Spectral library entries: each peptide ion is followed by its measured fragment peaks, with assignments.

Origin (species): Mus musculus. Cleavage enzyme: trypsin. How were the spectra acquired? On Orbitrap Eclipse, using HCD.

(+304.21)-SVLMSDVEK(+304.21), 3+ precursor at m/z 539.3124
110.071 [4], 120.081 [6]
187.108 [7], 201.069 [3]
203.066 [3] = int SD, 230.171 [4]
233.181 [3], 279.154 [4]
281.680 [4] = y2-H2O^2, 305.215 [6] = tag ion
316.097 [4] = int MSD-H2O, 334.107 [4] = int MSD
352.688 [3], 388.288 [3]
392.247 [13] = b1, 420.242 [4]
451.320 [48] = y1, 463.320 [5] = a2
473.305 [4] = b2-H2O, 491.315 [47] = b2
525.334 [3], 542.793 [4]
557.301 [8], 562.353 [11] = y2-H2O
576.405 [7] = a3, 580.363 [64] = y2
598.389 [2], 603.397 [3]
604.400 [100] = b3, 679.432 [12] = y3
707.445 [2] = a4, 735.440 [17] = b4
781.443 [5], 794.460 [6] = y4
798.469 [2], 804.462 [3] = b5-H2O
822.472 [4] = b5, 881.490 [7] = y5
919.489 [3] = b6-H2O, 937.499 [47] = b6
Confidence: 99%

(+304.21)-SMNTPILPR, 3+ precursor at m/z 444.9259
110.071 [31], 120.081 [28]
156.077 [11], 175.119 [22] = y1
181.596 [7], 181.603 [40]
183.149 [21] = int PI-CO, 187.144 [24]
211.144 [17] = int PI, 217.134 [11]
230.170 [9], 255.145 [34] = y2-NH3
272.172 [31] = y2, 298.200 [8] = y5^2
305.215 [26] = tag ion, 323.225 [18]
348.155 [10], 348.750 [7]
362.236 [16], 368.230 [11] = y3-NH3
374.236 [10], 385.256 [34] = y3
392.247 [59] = b1, 405.275 [9]
433.274 [21], 436.255 [15]
451.320 [14], 463.284 [11]
476.315 [9], 495.292 [12] = a2
498.340 [62] = y4, 504.311 [80]
508.325 [11], 523.287 [45] = b2
576.367 [13], 595.393 [100] = y5
607.357 [11], 609.335 [14] = a3
635.351 [45], 637.331 [59] = b3
Confidence: 99%

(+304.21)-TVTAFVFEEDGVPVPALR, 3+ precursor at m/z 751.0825
110.072 [16], 120.081 [100] = F immonium
169.134 [8], 175.119 [23] = y1
181.597 [7], 181.604 [24]
213.088 [11], 230.170 [9]
249.124 [9] = int FE-CO, 277.119 [13] = int FE
282.182 [8] = int PAL, 305.215 [11] = tag ion
328.114 [16], 406.263 [12] = b1
418.299 [25], 439.267 [23] = y4-NH3
451.321 [19], 456.294 [23] = y4
505.331 [66] = b2, 514.179 [9]
524.283 [14], 566.347 [8]
588.369 [8] = b3-H2O, 606.380 [19] = b3
652.415 [87] = y6, 659.407 [8] = b4-H2O
661.343 [23], 677.417 [57] = b4
717.412 [14], 774.428 [20]
796.490 [13] = a5, 808.506 [24] = y8
824.486 [60] = b5, 832.439 [23]
873.496 [22], 923.549 [30] = b6
988.523 [38], 1018.504 [56]
1087.591 [18], 1165.571 [8]
Confidence: 99%

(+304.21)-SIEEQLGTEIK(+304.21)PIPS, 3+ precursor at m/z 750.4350
159.092 [20], 170.060 [7]
175.119 [16], 181.601 [8]
183.149 [13], 203.103 [87] = y2
230.170 [7], 272.172 [100]
305.215 [28] = tag ion, 376.288 [6]
382.212 [9], 388.288 [31]
392.247 [11] = b1, 404.283 [9]
413.240 [5] = y4, 446.241 [6]
451.320 [7], 461.305 [21]
505.331 [26] = b2, 546.394 [9] = int IK(+304.21)
606.343 [8], 634.373 [42] = b3
643.446 [11] = int IK(+304.21)P, 675.436 [10] = int EIK(+304.21)
720.385 [19], 763.416 [31] = b4
780.442 [5], 833.505 [14]
845.543 [7] = y5, 863.480 [6] = a5
891.475 [55] = b5, 905.035 [6]
905.536 [8], 919.031 [17] = b11^2
919.534 [32] = b11^2+i, 1004.559 [17] = b6
1061.580 [7] = b7, 1291.670 [7] = b9
1292.673 [9] = b9+i, 1404.757 [5] = b10
Confidence: 99%

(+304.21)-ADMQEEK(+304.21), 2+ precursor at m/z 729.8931
181.598 [21], 181.604 [32]
230.171 [42], 232.177 [14]
233.181 [18], 305.215 [39] = tag ion
348.257 [21] = a1, 376.252 [35] = b1
388.289 [14], 451.320 [69] = y1
491.279 [100] = b2, 580.363 [30] = y2
594.324 [15] = a3, 622.320 [32] = b3
639.346 [13], 691.392 [11] = y3-H2O
709.406 [43] = y3, 720.887 [17] = p-H2O^2
721.379 [9] = p-NH3^2, 722.383 [16] = a4
750.378 [48] = b4, 820.439 [11] = y4-NH3
837.464 [18] = y4, 859.445 [10]
860.446 [12], 879.421 [51] = b5
968.504 [42] = y5, 980.469 [10] = a6
1008.463 [46] = b6, 1026.475 [9]
1065.460 [10], 1083.532 [20] = y6
1154.569 [23], 1229.613 [18]
1280.624 [12], 1286.639 [20]
1297.640 [66], 1298.639 [72]
1301.650 [46], 1303.659 [78]
Confidence: 99%

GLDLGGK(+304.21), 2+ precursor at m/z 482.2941
120.081 [24], 144.102 [63]
148.747 [2], 148.752 [2]
148.757 [3], 148.762 [7]
148.767 [6], 148.772 [3]
148.777 [3], 148.782 [2]
159.092 [2], 172.097 [6]
181.601 [6], 199.108 [2]
200.139 [2], 230.170 [4]
233.180 [3], 258.145 [8] = a3
273.682 [2], 286.140 [52] = b3
305.215 [4] = tag ion, 309.201 [2]
354.203 [13], 371.230 [2] = a4
399.225 [2] = b4, 433.273 [20]
449.304 [3], 451.320 [10] = y1
501.336 [4], 508.342 [30] = y2
518.363 [2], 546.357 [26]
565.363 [100] = y3, 589.400 [2]
617.395 [26], 660.437 [2] = y4-H2O
678.447 [11] = y4, 688.432 [14]
705.459 [3], 816.490 [5]
Confidence: 90%